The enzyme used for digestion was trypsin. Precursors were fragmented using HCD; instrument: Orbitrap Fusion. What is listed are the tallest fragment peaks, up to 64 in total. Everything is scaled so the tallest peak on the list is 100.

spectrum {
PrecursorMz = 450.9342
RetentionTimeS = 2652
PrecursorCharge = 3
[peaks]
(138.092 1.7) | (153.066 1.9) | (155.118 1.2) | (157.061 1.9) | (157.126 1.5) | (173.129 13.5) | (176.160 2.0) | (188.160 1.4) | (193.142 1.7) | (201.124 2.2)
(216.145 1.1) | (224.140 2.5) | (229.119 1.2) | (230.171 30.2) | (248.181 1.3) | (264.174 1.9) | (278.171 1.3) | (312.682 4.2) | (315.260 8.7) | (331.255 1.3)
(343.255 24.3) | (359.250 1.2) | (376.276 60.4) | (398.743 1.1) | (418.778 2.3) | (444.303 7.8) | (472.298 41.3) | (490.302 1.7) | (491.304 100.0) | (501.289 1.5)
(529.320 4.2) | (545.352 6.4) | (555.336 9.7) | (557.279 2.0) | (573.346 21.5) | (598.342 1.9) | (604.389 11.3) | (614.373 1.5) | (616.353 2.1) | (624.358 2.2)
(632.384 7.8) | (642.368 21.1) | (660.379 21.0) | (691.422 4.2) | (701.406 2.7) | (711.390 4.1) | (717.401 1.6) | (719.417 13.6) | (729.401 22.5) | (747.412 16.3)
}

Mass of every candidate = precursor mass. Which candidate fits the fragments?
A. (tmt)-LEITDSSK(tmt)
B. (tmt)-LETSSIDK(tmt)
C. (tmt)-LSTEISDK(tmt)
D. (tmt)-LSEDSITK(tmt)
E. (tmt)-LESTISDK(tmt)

B, (tmt)-LETSSIDK(tmt). Ion matches (b and y): 3 for A, 9 for B, 5 for C, 2 for D and 6 for E.

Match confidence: 99%
Peaks accounted for: {"173.129": "SI-CO internal", "201.124": "SI internal", "229.119": "ID internal", "230.171": "cleaved tag", "315.260": "a1", "343.255": "b1", "359.250": "y1-NH3", "376.276": "y1", "444.303": "a2", "472.298": "b2", "491.304": "y2", "545.352": "a3", "555.336": "b3-H2O", "573.346": "b3", "604.389": "y3", "632.384": "a4", "642.368": "b4-H2O", "660.379": "b4", "691.422": "y4", "719.417": "a5", "729.401": "b5-H2O", "747.412": "b5"}